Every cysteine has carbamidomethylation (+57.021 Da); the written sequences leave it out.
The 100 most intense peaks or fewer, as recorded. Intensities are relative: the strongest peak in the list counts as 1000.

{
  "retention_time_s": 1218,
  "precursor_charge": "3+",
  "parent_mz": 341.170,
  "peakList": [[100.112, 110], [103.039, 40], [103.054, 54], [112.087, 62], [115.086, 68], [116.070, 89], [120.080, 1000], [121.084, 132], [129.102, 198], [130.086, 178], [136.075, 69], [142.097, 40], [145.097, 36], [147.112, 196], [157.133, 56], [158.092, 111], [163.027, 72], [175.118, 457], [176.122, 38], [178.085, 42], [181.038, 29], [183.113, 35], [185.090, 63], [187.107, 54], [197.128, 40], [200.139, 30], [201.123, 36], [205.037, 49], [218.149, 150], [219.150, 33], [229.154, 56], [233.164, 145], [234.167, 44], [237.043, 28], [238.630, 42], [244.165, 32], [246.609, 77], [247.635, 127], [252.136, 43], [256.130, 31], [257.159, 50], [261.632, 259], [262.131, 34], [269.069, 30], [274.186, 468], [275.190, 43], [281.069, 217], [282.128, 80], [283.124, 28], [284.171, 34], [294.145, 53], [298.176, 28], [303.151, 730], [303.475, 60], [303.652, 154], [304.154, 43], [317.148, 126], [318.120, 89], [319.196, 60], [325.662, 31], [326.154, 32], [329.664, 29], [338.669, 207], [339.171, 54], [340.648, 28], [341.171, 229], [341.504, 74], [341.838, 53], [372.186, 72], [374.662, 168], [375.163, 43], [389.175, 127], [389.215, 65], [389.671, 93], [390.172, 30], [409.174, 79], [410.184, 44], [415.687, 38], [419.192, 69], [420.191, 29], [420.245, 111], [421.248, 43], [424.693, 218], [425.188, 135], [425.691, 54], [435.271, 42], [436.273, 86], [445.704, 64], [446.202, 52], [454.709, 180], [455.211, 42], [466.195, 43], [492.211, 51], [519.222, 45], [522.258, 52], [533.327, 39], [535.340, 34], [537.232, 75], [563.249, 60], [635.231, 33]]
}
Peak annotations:
175.118,y1 +R
274.186,y2 +V
389.215,y3 +D
419.192,y7^2
454.709,y8^2 +A
303.475,y8^3
158.092,y1-NH3
257.159,y2-NH3
372.186,y3-NH3
410.184,y7-H2O^2
445.704,y8-H2O^2
157.133,a2
341.171,prec^3
112.087,imm R-NH3
176.122,y1 iso1
275.190,y2 iso1
341.504,prec^3 iso1
341.838,prec^3 iso2
446.202,y8-H2O^2 iso1
455.211,y8^2 iso1
Shortlist:
#1 LAPLAEDVR, carrying a calcium ion in place of two protons (+37.947 Da) at an undetermined site	90%
Source protein: Apolipoprotein A-IV (APOA4, P06727); Taxon: Homo sapiens; Precursor neutral mass: 1020.488 Da

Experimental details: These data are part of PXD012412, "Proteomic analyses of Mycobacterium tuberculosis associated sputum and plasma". Species in the dataset: Mycobacterium tuberculosis and Homo sapiens. Sample conditions: material: blood plasma; extract: FASP tryptic digest. The digest was prepared with trypsin. Spectra were acquired by HCD fragmentation; the instrument was Q Exactive.